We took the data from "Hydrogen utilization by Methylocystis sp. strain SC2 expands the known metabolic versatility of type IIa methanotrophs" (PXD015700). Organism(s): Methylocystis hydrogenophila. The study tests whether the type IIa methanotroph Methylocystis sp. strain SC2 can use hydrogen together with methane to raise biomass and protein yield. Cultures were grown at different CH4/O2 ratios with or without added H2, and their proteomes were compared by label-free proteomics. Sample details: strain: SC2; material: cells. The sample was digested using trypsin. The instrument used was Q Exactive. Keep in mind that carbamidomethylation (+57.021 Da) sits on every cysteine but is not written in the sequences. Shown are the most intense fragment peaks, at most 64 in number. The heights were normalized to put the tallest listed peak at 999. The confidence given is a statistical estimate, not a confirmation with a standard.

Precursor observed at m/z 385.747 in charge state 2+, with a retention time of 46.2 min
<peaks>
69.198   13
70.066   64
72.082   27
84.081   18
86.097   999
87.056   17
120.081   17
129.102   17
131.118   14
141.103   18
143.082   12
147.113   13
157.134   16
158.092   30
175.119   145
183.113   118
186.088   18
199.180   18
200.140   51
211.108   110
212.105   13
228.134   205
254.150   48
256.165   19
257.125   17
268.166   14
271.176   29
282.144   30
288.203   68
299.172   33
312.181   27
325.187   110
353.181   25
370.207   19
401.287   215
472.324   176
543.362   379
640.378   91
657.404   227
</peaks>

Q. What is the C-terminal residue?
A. Arginine, written R.

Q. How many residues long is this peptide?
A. Residue count: 7.

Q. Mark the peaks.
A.
ion	m/z
imm V	72.082
imm L/I	86.097
int. AA	143.082
y1-17	158.092
y1	175.119
a2	200.140
b2-17	211.108
b2	228.134
int. AAI	256.165
a3	271.176
b3-17	282.144
y2	288.203
b3	299.172
b4-17	353.181
b4	370.207
y3	401.287
y4	472.324
y5	543.362

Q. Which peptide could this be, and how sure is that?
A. QVAAIIR
Confidence: 0.99

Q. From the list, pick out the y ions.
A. y1, y2, y3, y4 and y5.